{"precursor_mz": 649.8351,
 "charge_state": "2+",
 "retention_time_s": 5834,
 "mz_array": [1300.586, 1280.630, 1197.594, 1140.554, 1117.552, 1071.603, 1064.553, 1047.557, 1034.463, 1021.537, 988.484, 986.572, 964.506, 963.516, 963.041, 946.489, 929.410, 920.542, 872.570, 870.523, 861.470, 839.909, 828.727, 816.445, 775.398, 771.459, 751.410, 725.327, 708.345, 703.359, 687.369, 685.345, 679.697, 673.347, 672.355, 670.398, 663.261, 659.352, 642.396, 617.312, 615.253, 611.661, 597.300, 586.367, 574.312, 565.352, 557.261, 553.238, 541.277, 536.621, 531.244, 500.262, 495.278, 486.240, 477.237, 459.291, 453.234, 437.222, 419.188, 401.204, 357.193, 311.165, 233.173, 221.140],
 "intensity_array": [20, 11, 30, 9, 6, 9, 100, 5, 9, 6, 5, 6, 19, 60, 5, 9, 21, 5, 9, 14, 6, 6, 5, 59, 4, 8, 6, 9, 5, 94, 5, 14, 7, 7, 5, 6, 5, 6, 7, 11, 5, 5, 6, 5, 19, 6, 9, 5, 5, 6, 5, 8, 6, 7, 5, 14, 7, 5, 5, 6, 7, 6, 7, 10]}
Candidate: SFTFLEDLQAK
Reliability: confident, 99%
Modified residues: none
Formula: C60H91N13O19
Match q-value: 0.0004
Protein match: Serpin B13 (SERPINB13, Q9UIV8)
Protein's organism: Homo sapiens
Termini: one end was not made by the enzyme
Annotation:
459.291 y4
574.312 y5 +D
703.359 y6 +E
816.445 y7 +L
963.516 y8 +F
1064.553 y9 +T
685.345 y6-H2O
946.489 y8-NH3

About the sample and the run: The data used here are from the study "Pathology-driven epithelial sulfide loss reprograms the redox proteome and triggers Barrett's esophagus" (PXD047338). The sample was taken from Homo sapiens. The sample: material: esophageal biopsy. The proteins were cleaved with trypsin. What were the spectra measured on? timsTOF Pro 2.